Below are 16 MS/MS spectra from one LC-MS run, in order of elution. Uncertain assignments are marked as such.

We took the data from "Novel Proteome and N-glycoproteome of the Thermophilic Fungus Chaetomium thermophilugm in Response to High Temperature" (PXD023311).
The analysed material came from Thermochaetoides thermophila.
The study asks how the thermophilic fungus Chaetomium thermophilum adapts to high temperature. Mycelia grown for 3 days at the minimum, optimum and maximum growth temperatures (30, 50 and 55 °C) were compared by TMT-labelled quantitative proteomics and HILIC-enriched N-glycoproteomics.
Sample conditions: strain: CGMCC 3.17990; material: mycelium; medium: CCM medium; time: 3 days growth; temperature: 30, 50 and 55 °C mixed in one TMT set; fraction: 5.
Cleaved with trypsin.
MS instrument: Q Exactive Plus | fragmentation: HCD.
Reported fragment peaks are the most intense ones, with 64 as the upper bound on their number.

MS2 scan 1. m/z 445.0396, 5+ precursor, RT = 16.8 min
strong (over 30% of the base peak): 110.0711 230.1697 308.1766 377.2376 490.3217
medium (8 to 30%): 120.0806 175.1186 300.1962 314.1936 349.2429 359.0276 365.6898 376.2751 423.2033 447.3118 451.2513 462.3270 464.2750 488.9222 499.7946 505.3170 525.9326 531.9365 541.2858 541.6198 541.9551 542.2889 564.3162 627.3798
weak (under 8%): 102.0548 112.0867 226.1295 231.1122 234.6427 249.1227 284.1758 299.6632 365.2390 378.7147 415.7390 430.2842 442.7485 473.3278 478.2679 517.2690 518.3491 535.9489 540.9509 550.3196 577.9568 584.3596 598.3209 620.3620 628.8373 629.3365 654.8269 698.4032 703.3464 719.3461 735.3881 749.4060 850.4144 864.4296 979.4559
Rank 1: (+229.16)-FLHEFK(+229.16)DDDFHRR with an M+1 precursor
Estimated probability: 0.99
Calculated mass: 2219.1642 Da
Cleavages seen: 9 of 12
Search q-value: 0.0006
Organism: Chaetomium thermophilum
Annotation: y1 175.1186; y3++ 234.6427; y4++ 308.1766; y5++ 365.6898; y6++ 423.2033; y9+++ 488.9222; y10+++ 531.9365; b1 377.2376; b2 490.3217; b3 627.3798; b3++ 314.1936; b4++ 378.7147; b9+++ 535.9489; y3-NH3 451.2513; y3-NH3++ 226.1295; y4-NH3 598.3209; y4-NH3++ 299.6632; a1 349.2429; a2 462.3270; internal FK(+229.16)D 620.3620; internal K(+229.16)DDD 703.3464; internal FK(+229.16)DD 735.3881; internal EFK(+229.16)D 749.4060; E immonium 102.0548; H immonium 110.0711; R-NH3 immonium 112.0867; F immonium 120.0806; intact tag 230.1697

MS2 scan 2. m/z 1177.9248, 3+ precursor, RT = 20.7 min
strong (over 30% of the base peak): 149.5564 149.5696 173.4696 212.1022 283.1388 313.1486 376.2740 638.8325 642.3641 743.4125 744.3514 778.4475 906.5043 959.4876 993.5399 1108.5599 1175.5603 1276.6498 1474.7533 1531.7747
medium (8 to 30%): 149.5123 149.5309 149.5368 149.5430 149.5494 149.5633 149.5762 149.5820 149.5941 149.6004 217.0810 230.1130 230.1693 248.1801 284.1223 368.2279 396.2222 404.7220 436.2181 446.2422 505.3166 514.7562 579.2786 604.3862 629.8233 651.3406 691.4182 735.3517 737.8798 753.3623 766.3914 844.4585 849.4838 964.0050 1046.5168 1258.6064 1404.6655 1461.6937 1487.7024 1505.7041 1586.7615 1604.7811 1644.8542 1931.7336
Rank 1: (+229.16)-DTPVTTDSETQTVPNALGPTPADSGASSVEK(+229.16) with an M+1 precursor
Estimated probability: 0.90
Other candidates: (+229.16)-DTPVTTDSETQTVPN(+0.98)ALGPTPADSGASSVEK(+229.16) (prob. 0.05)
The extra dalton could be deamidation or an isotope peak.
Calculated mass: 3529.7677 Da
Cleavages seen: 23 of 30
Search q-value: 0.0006
Organism: Chaetomium thermophilum
Annotation under the best match: y1 376.2740; y2 505.3166; y3 604.3862; y4 691.4182; y5 778.4475; y6 849.4838; y7 906.5043; y8 993.5399; y9 1108.5599; y11 1276.6498; y11++ 638.8325; y13 1474.7533; y13++ 737.8798; y14 1531.7747; y14++ 766.3914; y15 1644.8542; y18++ 964.0050; b2 446.2422; b4 642.3641; b5 743.4125; b6 844.4585; b7 959.4876; b8 1046.5168; b9 1175.5603; b11 1404.6655; b12 1505.7041; b13 1604.7811; y11-H2O++ 629.8233; b10-H2O 1258.6064; b12-H2O 1487.7024; b13-H2O 1586.7615; internal PN 212.1022; internal TD 217.0810; internal TQ 230.1130; internal PNA 283.1388; internal PAD 284.1223; internal PNAL 396.2222; intact tag 230.1693

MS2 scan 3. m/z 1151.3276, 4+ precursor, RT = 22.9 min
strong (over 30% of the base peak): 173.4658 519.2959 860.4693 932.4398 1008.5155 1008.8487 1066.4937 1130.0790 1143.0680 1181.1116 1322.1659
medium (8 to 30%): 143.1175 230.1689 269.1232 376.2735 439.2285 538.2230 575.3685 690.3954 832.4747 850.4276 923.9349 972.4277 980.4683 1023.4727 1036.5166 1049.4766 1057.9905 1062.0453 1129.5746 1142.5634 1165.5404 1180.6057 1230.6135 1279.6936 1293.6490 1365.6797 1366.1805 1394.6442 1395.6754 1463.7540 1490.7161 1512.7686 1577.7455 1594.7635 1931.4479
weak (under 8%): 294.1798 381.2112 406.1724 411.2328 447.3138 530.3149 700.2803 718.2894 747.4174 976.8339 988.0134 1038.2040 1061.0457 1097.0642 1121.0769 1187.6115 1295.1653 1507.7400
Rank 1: (+229.16)-STTPPFPTESTDSPPVSGPEPAAFEEQK(+229.16)PQEEGNEAK(+229.16) with an M+2 precursor
Estimated probability: 0.90
Calculated mass: 4599.2749 Da
Cleavages seen: 15 of 36
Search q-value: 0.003
Organism: Chaetomium thermophilum
Annotation: y1 376.2735; y2 447.3138; y4 690.3954; y5 747.4174; y9 1230.6135; y14++ 1061.0457; y17++ 1180.6057; y19++ 1293.6490; y20++ 1322.1659; y21++ 1365.6797; y24+++ 1008.5155; b3 519.2959; b6 860.4693; b9 1187.6115; b12 1490.7161; b13 1577.7455; a6 832.4747; internal PPV 294.1798; internal SPPV 381.2112; intact tag 230.1689; y24+++ isotope 1008.8487; y17++ isotope 1181.1116; y21++ isotope 1366.1805

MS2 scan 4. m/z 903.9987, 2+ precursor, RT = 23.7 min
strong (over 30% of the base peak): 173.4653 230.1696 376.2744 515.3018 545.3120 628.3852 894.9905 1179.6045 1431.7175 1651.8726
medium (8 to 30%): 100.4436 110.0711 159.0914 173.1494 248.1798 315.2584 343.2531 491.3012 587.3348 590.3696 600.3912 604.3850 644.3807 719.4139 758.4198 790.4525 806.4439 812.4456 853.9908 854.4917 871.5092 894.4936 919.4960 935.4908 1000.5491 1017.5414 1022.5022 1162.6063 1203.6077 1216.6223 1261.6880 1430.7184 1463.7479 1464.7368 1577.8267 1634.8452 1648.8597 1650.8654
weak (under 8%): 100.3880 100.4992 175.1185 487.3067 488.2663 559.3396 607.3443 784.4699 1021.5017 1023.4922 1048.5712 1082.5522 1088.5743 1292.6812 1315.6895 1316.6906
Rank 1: (+229.16)-LSDVNIESEVDK(+229.16) with an M+1 precursor
Estimated probability: 0.99
Calculated mass: 1804.9824 Da
Cleavages seen: 10 of 11
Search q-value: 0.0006
Organism: Chaetomium thermophilum
Annotation: y1 376.2744; y2 491.3012; y3 590.3696; y4 719.4139; y5 806.4439; y6 935.4908; y7 1048.5712; y8 1162.6063; y9 1261.6880; y11 1463.7479; b1 343.2531; b3 545.3120; b4 644.3807; b5 758.4198; b6 871.5092; b7 1000.5491; b9 1216.6223; b10 1315.6895; b11 1430.7184; a1 315.2584; parent-H2O++ 894.4936; parent-NH3++ 894.9905; intact tag 230.1696; b10 isotope 1316.6906; b11 isotope 1431.7175

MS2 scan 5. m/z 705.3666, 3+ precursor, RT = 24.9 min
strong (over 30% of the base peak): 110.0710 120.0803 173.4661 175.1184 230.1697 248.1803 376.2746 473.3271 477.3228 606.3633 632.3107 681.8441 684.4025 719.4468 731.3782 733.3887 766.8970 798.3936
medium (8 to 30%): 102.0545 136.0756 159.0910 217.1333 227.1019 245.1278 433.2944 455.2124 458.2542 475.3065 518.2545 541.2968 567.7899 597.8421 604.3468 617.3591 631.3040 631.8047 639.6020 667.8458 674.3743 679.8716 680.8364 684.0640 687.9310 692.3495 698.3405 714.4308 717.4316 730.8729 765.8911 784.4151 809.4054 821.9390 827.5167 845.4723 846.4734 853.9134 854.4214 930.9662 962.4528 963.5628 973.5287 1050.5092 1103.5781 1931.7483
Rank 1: (+229.16)-NNPGADLTEQIN(+0.98)SLLER
Estimated probability: 0.25
Annotation: y1 175.1184; y5 617.3591; y7 845.4723; y8 973.5287; b2 458.2542; b6 798.3936; E immonium 102.0545; intact tag 230.1697

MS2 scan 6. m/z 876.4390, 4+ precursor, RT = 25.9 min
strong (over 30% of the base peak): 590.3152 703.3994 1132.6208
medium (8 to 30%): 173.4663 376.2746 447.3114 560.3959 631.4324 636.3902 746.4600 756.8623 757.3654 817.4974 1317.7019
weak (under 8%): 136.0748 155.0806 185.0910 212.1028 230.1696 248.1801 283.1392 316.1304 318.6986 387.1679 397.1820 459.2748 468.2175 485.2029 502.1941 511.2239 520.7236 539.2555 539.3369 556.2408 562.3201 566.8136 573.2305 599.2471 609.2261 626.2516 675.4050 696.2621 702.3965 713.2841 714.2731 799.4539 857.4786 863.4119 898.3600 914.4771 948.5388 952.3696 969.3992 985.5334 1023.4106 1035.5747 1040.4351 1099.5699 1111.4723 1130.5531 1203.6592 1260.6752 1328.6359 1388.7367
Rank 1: (+229.16)-SAAMIPGQNNDSGAGAAAASAAAGGAPSMADALAK(+229.16) with an M+1 precursor
Estimated probability: 0.95
Calculated mass: 3500.7394 Da
Cleavages seen: 20 of 34
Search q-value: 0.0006
Organism: Chaetomium thermophilum
Annotation: y1 376.2746; y2 447.3114; y3 560.3959; y4 631.4324; y5 746.4600; y6 817.4974; y7 948.5388; y8 1035.5747; y9 1132.6208; y9++ 566.8136; y10 1203.6592; y11 1260.6752; y12 1317.7019; y13 1388.7367; b3 459.2748; b4 590.3152; b5 703.3994; b7 857.4786; b8 985.5334; b9 1099.5699; b11 1328.6359; a4 562.3201; a5 675.4050; internal PG 155.0806; internal PS 185.0910; internal PGQ 283.1392; internal PSM 316.1304; internal APSM 387.1679; internal PGQN 397.1820; internal PSMAD 502.1941; internal PGQNN 511.2239; internal PSMADA 573.2305; internal PGQNND 626.2516; intact tag 230.1696

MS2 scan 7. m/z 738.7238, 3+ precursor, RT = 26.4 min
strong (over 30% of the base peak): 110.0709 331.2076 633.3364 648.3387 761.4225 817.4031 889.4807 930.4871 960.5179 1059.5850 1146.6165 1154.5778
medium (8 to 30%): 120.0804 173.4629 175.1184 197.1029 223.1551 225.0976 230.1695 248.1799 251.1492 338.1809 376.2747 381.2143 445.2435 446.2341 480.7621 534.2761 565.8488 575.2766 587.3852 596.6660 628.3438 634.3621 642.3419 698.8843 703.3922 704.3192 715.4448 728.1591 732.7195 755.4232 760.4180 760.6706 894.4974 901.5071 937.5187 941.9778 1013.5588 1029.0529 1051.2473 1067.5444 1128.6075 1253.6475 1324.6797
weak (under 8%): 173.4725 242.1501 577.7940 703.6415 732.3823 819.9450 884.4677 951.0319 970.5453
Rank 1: (+229.16)-STTEIQAVSHIIEEN(+0.98)GVR with an M+1 precursor
Estimated probability: 0.90
Calculated mass: 2212.1538 Da
Cleavages seen: 13 of 17
Organism: Chaetomium thermophilum
Annotation: y1 175.1184; y3 331.2076; y4 446.2341; y5 575.2766; y6 704.3192; y7 817.4031; y8 930.4871; y9 1067.5444; y9++ 534.2761; y10 1154.5778; y10++ 577.7940; y11 1253.6475; y12 1324.6797; b4 648.3387; b5 761.4225; b6 889.4807; b7 960.5179; b8 1059.5850; b9 1146.6165; b10++ 642.3419; b11++ 698.8843; b12++ 755.4232; b13++ 819.9450; b14++ 884.4677; b15++ 941.9778; b9-H2O 1128.6075; b10-H2O++ 633.3364; parent-H2O+++ 732.3823; parent-NH3+++ 732.7195; internal SH-CO 197.1029; internal HI-CO 223.1551; internal SH 225.0976; internal IQ 242.1501; internal HI 251.1492; internal SHI 338.1809; H immonium 110.0709; intact tag 230.1695

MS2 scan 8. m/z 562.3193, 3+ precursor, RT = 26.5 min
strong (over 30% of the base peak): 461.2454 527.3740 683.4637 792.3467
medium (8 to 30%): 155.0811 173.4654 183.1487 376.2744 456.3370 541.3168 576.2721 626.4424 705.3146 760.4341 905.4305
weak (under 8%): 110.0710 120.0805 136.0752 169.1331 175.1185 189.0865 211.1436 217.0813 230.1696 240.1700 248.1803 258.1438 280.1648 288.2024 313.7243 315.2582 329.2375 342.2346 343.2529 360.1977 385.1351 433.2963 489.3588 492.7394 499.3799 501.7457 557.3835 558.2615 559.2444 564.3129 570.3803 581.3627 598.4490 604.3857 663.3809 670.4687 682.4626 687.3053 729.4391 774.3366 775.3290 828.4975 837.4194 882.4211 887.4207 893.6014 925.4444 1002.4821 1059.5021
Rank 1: (+229.16)-LLAVGPLSEN(+0.98)TGQR
Estimated probability: 0.99
Calculated mass: 1683.9358 Da
Error: +0.1 ppm
Cleavages seen: 12 of 13
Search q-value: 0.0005
Organism: Chaetomium thermophilum
Annotation: y1 175.1185; y3 360.1977; y4 461.2454; y5 576.2721; y6 705.3146; y7 792.3467; y8 905.4305; y9 1002.4821; y9++ 501.7457; y10 1059.5021; b1 343.2529; b2 456.3370; b3 527.3740; b4 626.4424; b5 683.4637; b7 893.6014; y5-H2O 558.2615; y5-NH3 559.2444; y6-H2O 687.3053; y7-H2O 774.3366; y8-H2O 887.4207; y9-H2O++ 492.7394; a1 315.2582; a3 499.3799; a4 598.4490; internal GP 155.0811; internal PL-CO 183.1487; internal SE-CO 189.0865; internal PL 211.1436; internal SE 217.0813; intact tag 230.1696

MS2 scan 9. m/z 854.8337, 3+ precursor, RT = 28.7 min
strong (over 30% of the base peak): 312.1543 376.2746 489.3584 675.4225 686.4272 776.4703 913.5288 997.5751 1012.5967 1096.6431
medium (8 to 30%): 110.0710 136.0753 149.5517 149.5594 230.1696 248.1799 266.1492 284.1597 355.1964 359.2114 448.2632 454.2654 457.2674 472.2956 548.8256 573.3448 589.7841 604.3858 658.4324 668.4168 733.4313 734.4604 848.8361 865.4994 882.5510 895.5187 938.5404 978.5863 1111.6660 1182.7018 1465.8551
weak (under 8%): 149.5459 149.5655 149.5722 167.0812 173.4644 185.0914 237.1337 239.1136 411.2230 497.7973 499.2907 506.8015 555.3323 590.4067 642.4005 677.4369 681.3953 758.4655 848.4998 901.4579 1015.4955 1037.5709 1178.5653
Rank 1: (+229.16)-EITIPVDVPSVAVVHTADIK(+229.16) with an M+1 precursor
Estimated probability: 0.99
Calculated mass: 2560.4882 Da
Cleavages seen: 16 of 19
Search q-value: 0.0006
Organism: Chaetomium thermophilum
Annotation: y1 376.2746; y2 489.3584; y3 604.3858; y4 675.4225; y5 776.4703; y6 913.5288; y6++ 457.2674; y7 1012.5967; y7++ 506.8015; y8 1111.6660; y9 1182.7018; y12 1465.8551; y12++ 733.4313; y16++ 938.5404; b1 359.2114; b2 472.2956; b3 573.3448; b4 686.4272; b6 882.5510; b7 997.5751; b8 1096.6431; y5-H2O 758.4655; y6-H2O 895.5187; y6-H2O++ 448.2632; y7-H2O++ 497.7973; b3-H2O 555.3323; b4-H2O 668.4168; a4 658.4324; parent-H2O+++ 848.4998; internal PS-H2O 167.0812; internal PS 185.0914; internal VH 237.1337; internal HT 239.1136; internal VPS-H2O 266.1492; internal VPS 284.1597; internal PVD 312.1543; internal PSVA 355.1964; internal PVDV 411.2230; internal PSVAV 454.2654; H immonium 110.0710; intact tag 230.1696; parent-H2O+++ isotope 848.8361

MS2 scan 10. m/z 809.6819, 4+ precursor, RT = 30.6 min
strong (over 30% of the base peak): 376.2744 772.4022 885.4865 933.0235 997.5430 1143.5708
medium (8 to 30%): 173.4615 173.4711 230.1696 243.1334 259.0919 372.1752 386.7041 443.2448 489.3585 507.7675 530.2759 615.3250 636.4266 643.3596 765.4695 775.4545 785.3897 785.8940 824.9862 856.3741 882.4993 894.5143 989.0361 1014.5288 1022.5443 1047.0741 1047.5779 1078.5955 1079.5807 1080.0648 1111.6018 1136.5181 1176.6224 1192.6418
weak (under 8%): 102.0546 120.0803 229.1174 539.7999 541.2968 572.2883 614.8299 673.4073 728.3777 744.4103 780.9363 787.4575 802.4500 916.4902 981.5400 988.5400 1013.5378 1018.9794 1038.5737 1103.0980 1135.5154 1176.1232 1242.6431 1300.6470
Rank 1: (+229.16)-ANN(+0.98)LEIEEVETDVK(+229.16)NPSEEFLK(+229.16)
Estimated probability: 0.50
Other candidates: (+229.16)-AN(+0.98)NLEIEEVETDVK(+229.16)NPSEEFLK(+229.16) (prob. 0.45)
The fragments leave the site open.
Organism: Chaetomium thermophilum
Annotation under the best match: y1 376.2744; y2 489.3585; y3 636.4266; y4 765.4695; y5 894.5143; y6 981.5400; y7 1078.5955; y7++ 539.7999; y8 1192.6418; y9++ 775.4545; y10++ 824.9862; y11++ 882.4993; y12++ 933.0235; y13++ 997.5430; y14++ 1047.0741; y15++ 1111.6018; y16++ 1176.1232; b3 530.2759; b4 643.3596; b5 772.4022; b6 885.4865; b7 1014.5288; b8 1143.5708; b9 1242.6431; b14++ 1022.5443; b19++ 1300.6470; y13-H2O++ 988.5400; y13-NH3++ 989.0361; y14-NH3++ 1038.5737; b14-H2O++ 1013.5378; a5 744.4103; internal N(+0.98)L 229.1174; internal LE 243.1334; internal EE 259.0919; internal EIE 372.1752; internal TDVK(+229.16) 673.4073; E immonium 102.0546; F immonium 120.0803; intact tag 230.1696; y14++ isotope 1047.5779; y16++ isotope 1176.6224

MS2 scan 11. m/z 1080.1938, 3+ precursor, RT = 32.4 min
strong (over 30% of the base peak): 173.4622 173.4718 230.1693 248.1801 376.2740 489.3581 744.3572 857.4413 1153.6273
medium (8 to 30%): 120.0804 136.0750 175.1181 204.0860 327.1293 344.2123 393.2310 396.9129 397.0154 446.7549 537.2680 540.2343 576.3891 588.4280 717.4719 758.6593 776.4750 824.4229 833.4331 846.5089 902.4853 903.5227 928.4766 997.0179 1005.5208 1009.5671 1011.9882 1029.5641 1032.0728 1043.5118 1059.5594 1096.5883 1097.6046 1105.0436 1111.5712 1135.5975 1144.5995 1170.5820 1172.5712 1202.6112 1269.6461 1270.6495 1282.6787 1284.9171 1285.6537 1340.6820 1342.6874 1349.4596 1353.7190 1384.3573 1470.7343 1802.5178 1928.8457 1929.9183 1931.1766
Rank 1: (+229.16)-YMGYIANQVAEGEDDAQGSYEEVLK(+229.16) with an M+1 precursor
Estimated probability: 0.90
Other candidates: (+229.16)-YMGYIANQVAEGEDDAQ(+0.98)GSYEEVLK(+229.16) (prob. 0.05)
The extra dalton could be deamidation or an isotope peak.
Calculated mass: 3236.5589 Da
Cleavages seen: 14 of 24
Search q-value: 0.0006
Organism: Chaetomium thermophilum
Annotation under the best match: y1 376.2740; y2 489.3581; y3 588.4280; y4 717.4719; y5 846.5089; y6 1009.5671; y8 1153.6273; b1 393.2310; b4 744.3572; b5 857.4413; b6 928.4766; b8 1170.5820; b9 1269.6461; b10 1340.6820; Y immonium 136.0750; intact tag 230.1693; b9 isotope 1270.6495

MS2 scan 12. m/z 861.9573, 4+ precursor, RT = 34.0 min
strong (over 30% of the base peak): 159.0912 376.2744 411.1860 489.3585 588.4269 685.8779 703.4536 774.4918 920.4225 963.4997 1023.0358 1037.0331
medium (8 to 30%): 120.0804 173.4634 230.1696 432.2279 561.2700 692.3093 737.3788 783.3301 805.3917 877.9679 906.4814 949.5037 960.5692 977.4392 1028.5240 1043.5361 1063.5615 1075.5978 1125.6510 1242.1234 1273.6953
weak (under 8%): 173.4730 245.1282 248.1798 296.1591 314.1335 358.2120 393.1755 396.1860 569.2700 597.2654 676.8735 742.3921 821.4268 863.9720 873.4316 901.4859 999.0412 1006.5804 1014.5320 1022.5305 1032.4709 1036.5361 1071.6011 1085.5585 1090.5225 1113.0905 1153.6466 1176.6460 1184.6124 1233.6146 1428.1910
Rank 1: (+229.16)-SDEMIN(+0.98)GIINRPALGNFPPTDWADVLK(+229.16) with an M+2 precursor
Estimated probability: 0.90
Calculated mass: 3441.8008 Da
Cleavages seen: 22 of 26
Organism: Chaetomium thermophilum
Annotation: y1 376.2744; y2 489.3585; y3 588.4269; y4 703.4536; y5 774.4918; y6 960.5692; y7 1075.5978; y8 1176.6460; y9 1273.6953; y10++ 685.8779; y14++ 901.4859; b2 432.2279; b3 561.2700; b4 692.3093; b5 805.3917; b6 920.4225; b7 977.4392; b8 1090.5225; b11++ 737.3788; b13++ 821.4268; b14++ 877.9679; b15++ 906.4814; b16++ 963.4997; b17++ 1037.0331; b18++ 1085.5585; b20++ 1184.6124; b21++ 1242.1234; b24++ 1428.1910; y10-H2O++ 676.8735; b17-NH3++ 1028.5240; b21-NH3++ 1233.6146; internal FP 245.1282; internal PPT 296.1591; internal PTD 314.1335; internal PPTD 411.1860; internal PPTDW 597.2654; F immonium 120.0804; W immonium 159.0912; intact tag 230.1696

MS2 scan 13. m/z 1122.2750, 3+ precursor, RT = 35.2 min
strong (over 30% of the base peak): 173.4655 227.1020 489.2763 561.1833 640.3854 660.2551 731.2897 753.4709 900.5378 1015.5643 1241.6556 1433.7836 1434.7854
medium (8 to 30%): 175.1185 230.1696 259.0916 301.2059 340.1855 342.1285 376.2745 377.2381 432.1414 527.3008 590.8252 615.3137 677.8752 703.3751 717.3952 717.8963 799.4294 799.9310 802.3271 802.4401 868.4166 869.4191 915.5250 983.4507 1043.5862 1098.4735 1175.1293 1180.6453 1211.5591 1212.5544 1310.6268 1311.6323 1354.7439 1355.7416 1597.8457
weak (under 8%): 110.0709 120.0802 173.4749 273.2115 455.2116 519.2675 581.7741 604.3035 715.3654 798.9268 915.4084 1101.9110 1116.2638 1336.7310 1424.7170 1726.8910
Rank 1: (+229.16)-APEILFDPEIIGLEYPGVHQIVVDSINR with an M+2 precursor
Estimated probability: 0.99
Calculated mass: 3361.8125 Da
Cleavages seen: 19 of 27
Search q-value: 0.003
Organism: Chaetomium thermophilum
Annotation: y1 175.1185; y4 489.2763; y5 604.3035; y6 703.3751; y7 802.4401; y8 915.5250; y9 1043.5862; y10 1180.6453; y10++ 590.8252; y12 1336.7310; y13 1433.7836; y13++ 717.3952; y14++ 798.9268; b1 301.2059; b3 527.3008; b4 640.3854; b5 753.4709; b6 900.5378; b7 1015.5643; b9 1241.6556; b10 1354.7439; a1 273.2115; internal PE 227.1020; internal PEI 340.1855; internal DPE 342.1285; internal DPEI 455.2116; internal PGVHQ 519.2675; internal PEILFD 715.3654; H immonium 110.0709; F immonium 120.0802; intact tag 230.1696; y13++ isotope 717.8963; y14++ isotope 799.4294; y14++ 2nd isotope 799.9310; b10 isotope 1355.7416; y13 isotope 1434.7854

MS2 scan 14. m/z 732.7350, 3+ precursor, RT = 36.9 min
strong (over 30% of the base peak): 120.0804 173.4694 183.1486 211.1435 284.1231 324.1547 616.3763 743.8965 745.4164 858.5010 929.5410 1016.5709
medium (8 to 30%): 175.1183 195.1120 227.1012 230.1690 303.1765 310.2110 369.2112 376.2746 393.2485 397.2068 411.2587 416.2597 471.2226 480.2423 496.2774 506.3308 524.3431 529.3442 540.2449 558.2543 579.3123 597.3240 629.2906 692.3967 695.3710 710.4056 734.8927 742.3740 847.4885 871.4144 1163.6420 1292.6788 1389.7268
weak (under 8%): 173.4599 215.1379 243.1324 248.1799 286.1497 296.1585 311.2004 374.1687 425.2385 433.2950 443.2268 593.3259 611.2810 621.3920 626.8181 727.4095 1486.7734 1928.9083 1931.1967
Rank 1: ADPIVTLPPEFSALESLLQR
Estimated probability: 0.99
Calculated mass: 2195.1838 Da
Error: -0.3 ppm
Cleavages seen: 17 of 19
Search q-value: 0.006
Organism: Chaetomium thermophilum
Annotation: y1 175.1183; y2 303.1765; y3 416.2597; y4 529.3442; y5 616.3763; y6 745.4164; y7 858.5010; y8 929.5410; y9 1016.5709; y10 1163.6420; y11 1292.6788; y12 1389.7268; y12++ 695.3710; y13 1486.7734; y13++ 743.8965; b3 284.1231; b4 397.2068; b5 496.2774; b6 597.3240; b7 710.4056; y2-NH3 286.1497; y6-H2O 727.4095; y13-H2O++ 734.8927; b6-H2O 579.3123; b7-H2O 692.3967; a4 369.2112; internal PI-CO 183.1486; internal PP 195.1120; internal PI 211.1435; internal TL 215.1379; internal PE 227.1012; internal LE 243.1324; internal PIV 310.2110; internal PPE 324.1547; internal PEF 374.1687; internal PIVT 411.2587; internal DPIV 425.2385; internal PPEF 471.2226; internal PIVTL 524.3431; internal PPEFS 558.2543; internal PIVTLP 621.3920; internal PPEFSA 629.2906; F immonium 120.0804

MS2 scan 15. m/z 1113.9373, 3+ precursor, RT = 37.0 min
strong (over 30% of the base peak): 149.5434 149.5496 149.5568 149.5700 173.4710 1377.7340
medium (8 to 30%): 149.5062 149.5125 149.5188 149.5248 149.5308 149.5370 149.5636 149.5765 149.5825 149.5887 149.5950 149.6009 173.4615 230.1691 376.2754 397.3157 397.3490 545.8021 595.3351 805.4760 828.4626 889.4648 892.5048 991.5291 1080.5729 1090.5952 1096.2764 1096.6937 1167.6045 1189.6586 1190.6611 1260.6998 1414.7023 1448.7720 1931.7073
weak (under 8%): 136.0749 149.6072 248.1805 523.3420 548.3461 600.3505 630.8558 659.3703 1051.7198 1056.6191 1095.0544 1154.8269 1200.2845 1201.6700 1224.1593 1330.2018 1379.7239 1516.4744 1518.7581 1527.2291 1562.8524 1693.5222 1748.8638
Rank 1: (+229.16)-ELGAIDYVVAGAAGNFIAPLSGMSPNAFK(+229.16) with an M+1 precursor
Estimated probability: 0.98
Calculated mass: 3337.7786 Da
Cleavages seen: 14 of 28
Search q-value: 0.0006
Organism: Chaetomium thermophilum
Annotation: y1 376.2754; y2 523.3420; y5 805.4760; y6 892.5048; y8 1080.5729; y9 1167.6045; y11 1377.7340; y12 1448.7720; b4 600.3505; b6 828.4626; b7 991.5291; b8 1090.5952; b9 1189.6586; b10 1260.6998; Y immonium 136.0749; intact tag 230.1691; b9 isotope 1190.6611

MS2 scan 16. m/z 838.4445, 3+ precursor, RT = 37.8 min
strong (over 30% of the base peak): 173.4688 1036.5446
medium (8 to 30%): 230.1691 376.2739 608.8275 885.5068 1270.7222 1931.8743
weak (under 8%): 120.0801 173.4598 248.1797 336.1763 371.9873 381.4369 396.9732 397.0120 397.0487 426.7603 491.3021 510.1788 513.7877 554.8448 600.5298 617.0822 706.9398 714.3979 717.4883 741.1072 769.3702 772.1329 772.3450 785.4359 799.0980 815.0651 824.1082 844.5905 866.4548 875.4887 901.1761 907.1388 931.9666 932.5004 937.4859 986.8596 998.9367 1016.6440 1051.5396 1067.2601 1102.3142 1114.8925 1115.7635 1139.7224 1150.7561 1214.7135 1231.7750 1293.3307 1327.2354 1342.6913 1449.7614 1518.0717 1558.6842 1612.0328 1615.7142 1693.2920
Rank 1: (+229.16)-N(+0.98)NLAAAFVNAFVNAGFGNDK(+229.16)
Estimated probability: 0.60
Other candidates: (+229.16)-NN(+0.98)LAAAFVNAFVNAGFGNDK(+229.16) (prob. 0.30)
The fragments leave the site open.
Organism: Chaetomium thermophilum
Annotation under the best match: y1 376.2739; y2 491.3021; y6 866.4548; y7 937.4859; y8 1051.5396; b5 714.3979; b6 785.4359; b7 932.5004; F immonium 120.0801; intact tag 230.1691